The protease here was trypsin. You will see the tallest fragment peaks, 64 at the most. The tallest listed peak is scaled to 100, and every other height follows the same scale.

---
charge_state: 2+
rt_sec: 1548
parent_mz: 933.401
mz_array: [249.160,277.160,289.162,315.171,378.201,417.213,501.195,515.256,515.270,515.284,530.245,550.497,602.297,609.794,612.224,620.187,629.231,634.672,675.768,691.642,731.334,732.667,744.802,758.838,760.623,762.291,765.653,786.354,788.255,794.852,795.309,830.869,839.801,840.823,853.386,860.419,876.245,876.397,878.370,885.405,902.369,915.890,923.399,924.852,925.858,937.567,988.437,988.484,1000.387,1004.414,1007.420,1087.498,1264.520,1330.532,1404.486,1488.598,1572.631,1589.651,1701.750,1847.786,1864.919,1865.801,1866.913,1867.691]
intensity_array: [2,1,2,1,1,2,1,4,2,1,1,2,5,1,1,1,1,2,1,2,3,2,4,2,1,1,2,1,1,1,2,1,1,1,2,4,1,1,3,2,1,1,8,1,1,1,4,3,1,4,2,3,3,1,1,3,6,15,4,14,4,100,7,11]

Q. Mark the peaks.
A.
m/z 289.162: y3
m/z 515.256: y5
m/z 602.297: y6
m/z 731.334: y7
m/z 988.437: y9
m/z 1087.498: y10
m/z 1330.532: y11
m/z 1488.598: y13
m/z 744.802: y13++
m/z 1589.651: y14
m/z 277.160: b2
m/z 378.201: b3
m/z 878.370: b7
m/z 1264.520: b10
m/z 1572.631: y14-NH3
m/z 417.213: b4-H2O
m/z 249.160: a2
m/z 1865.801: parent

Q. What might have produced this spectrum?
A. YLTGTY(+79.97)VQEESPEGGR - 99%

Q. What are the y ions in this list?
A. y3, y5, y6, y7, y9, y10, y11, y13 and y14.

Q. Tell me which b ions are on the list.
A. b2, b3, b7 and b10.